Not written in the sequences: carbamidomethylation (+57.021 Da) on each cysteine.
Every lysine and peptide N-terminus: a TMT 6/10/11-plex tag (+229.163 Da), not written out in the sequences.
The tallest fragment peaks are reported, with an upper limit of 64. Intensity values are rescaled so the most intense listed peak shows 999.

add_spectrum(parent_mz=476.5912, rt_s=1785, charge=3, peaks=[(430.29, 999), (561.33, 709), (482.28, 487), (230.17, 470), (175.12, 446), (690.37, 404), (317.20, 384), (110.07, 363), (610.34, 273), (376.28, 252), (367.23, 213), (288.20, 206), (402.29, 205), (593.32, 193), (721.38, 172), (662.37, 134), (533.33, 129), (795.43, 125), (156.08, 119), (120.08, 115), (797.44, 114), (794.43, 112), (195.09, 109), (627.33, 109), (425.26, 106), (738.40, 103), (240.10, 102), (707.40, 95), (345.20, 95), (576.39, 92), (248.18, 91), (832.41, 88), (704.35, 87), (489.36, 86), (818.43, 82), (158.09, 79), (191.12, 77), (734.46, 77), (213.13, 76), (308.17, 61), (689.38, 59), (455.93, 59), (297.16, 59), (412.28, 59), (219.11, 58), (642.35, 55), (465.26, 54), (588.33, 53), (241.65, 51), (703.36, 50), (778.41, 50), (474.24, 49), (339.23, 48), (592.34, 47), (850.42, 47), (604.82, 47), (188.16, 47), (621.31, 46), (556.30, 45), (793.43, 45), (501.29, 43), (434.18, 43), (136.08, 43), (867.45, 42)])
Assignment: SLMEQQGHLR (prob. 99%)
Mods: only the fixed ones; Chemical formula: C57[13C]4H103N18[15N]O18S; Precursor mass error: -2.5 ppm; Matched intensity: 70%; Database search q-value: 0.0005; From protein: Pericentrin (Pcnt, P48725); Residues: 563-572; Species: Mus musculus; Order taken from the database: none
Ions assigned:
Imm-H 110.07
y1-NH3 158.09
y1 175.12
internal-GH 195.09
y3^2 213.13
whole tag 230.17
y4^2 241.65
y2 288.20
y5-NH3^2 297.16
internal-GHL 308.17
b1 317.20
a2 402.29
b2-H2O 412.28
y3 425.26
b2 430.29
y4-NH3 465.26
y4 482.28
a3 533.33
b3 561.33
y5-NH3 593.32
y5 610.34
b9^2 627.33
a4 662.37
b4 690.37
y6-NH3 721.38
y6 738.40
b5 818.43
y7-NH3 850.42
y7 867.45

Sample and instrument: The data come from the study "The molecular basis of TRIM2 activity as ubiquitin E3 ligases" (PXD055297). The study covers Homo sapiens and Mus musculus. Conditions of this sample: method: TMT isobaric labelling, high pH reversed-phase fractionation, nanoLC-MS/MS DDA; fraction: fraction 10. Proteins were cut into peptides with trypsin. Fragmentation: HCD.